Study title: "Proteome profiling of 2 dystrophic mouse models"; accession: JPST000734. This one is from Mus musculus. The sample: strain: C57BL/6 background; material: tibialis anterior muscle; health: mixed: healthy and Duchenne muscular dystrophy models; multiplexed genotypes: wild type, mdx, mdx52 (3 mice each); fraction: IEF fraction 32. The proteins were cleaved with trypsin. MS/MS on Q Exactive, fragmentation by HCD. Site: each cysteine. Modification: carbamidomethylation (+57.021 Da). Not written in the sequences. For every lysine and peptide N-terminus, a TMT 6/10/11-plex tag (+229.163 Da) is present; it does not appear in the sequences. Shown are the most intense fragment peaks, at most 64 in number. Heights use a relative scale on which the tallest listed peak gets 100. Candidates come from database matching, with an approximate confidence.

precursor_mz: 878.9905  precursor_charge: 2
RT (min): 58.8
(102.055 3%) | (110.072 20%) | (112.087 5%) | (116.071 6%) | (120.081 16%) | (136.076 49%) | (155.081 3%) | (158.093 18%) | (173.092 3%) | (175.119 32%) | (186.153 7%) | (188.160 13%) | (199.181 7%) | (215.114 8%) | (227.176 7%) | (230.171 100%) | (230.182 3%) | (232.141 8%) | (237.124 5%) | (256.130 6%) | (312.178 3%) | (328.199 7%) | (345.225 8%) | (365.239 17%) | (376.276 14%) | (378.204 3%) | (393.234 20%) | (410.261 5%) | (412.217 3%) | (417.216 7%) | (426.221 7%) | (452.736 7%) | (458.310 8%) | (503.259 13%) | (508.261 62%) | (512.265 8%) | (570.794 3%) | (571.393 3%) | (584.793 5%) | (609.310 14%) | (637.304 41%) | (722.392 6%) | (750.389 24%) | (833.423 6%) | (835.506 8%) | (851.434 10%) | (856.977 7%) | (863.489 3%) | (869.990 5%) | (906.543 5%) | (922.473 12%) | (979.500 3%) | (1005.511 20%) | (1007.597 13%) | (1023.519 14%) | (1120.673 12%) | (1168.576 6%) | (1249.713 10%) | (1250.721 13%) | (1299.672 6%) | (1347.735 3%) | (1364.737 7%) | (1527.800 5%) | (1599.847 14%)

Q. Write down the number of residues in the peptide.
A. 13 residues.

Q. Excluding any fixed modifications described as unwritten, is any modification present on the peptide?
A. No, none to report.

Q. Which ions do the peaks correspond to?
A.
* 175.12 = y1
* 232.14 = y2
* 345.23 = y3
* 458.31 = y4
* 571.39 = y5
* 835.51 = y7
* 906.54 = y8
* 1007.60 = y9
* 1120.67 = y10
* 1249.71 = y11
* 1364.74 = y12
* 393.23 = b1
* 508.26 = b2
* 637.30 = b3
* 750.39 = b4
* 851.43 = b5
* 922.47 = b6
* 1023.52 = b7
* 1299.67 = b9
* 158.09 = y1-NH3
* 215.11 = y2-NH3
* 328.20 = y3-NH3
* 833.42 = b5-H2O
* 1005.51 = b7-H2O
* 1168.58 = b8-H2O
* 365.24 = a1
* 609.31 = a3
* 722.39 = a4
* 869.99 = parent-H2O^2
* 155.08 = internal-TA-H2O
* 173.09 = internal-TA
* 199.18 = internal-LL-CO
* 227.18 = internal-LL
* 378.20 = internal-TYL
* 102.06 = imm E
* 112.09 = imm R-NH3
* 136.08 = imm Y
* 230.17 = whole tag
* 1250.72 = y11 iso1

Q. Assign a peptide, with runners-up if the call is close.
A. YDEITATYLLLGR - 99%

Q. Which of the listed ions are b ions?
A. b1, b2, b3, b4, b5, b6, b7 and b9.

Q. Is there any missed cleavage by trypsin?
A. It has none.

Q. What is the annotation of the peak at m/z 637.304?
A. The peak at m/z 637.304 is assigned to b3, which represents the first 3 residues (YDE), charge 1+.